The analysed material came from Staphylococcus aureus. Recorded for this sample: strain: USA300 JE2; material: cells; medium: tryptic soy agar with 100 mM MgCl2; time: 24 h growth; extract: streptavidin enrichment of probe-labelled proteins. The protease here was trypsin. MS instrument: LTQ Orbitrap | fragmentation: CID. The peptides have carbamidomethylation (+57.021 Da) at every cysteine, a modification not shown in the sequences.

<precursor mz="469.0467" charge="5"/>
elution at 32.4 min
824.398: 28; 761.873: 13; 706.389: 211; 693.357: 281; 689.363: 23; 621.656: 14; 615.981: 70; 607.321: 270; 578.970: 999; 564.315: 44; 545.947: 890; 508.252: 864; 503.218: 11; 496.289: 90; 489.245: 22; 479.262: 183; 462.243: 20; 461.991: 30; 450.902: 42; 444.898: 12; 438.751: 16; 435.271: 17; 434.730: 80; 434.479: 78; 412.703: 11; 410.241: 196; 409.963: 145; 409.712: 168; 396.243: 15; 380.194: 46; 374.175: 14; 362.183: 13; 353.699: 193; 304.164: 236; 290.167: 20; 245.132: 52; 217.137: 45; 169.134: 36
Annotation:
- 304.164: y2 +ER
- 564.315: y4 +LF
- 450.902: y11^3
- 489.245: y12^3 +D
- 761.873: y13^2 +G
- 508.252: y13^3
- 545.947: y14^3 +I
- 578.970: y15^3 +V
- 621.656: y16^3 +Q
- 380.194: b3 +HIE
- 479.262: b4 +V
- 607.321: b5 +Q
- 706.389: b6 +V
- 353.699: b6^2
- 410.241: b7^2 +I
- 438.751: b8^2 +G
- 362.183: b3-H2O
- 689.363: b6-NH3
Peptide: HIEVQVIGDEHGNIVHLFER (90%)
Modifications: none | Molecular formula: C104H161N31O31 | Share of listed intensity explained: 78% | Backbone bonds with an ion: 9 of 19 | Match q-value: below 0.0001 | Protein match: Pyruvate carboxylase (pycA, A0A0H3JRU9) | Protein's organism: Staphylococcus aureus | Measured neutral mass: 2340.197 Da | Residues whose order the peaks leave open: H1-E3, E10-H16, L17-F18, E19-R20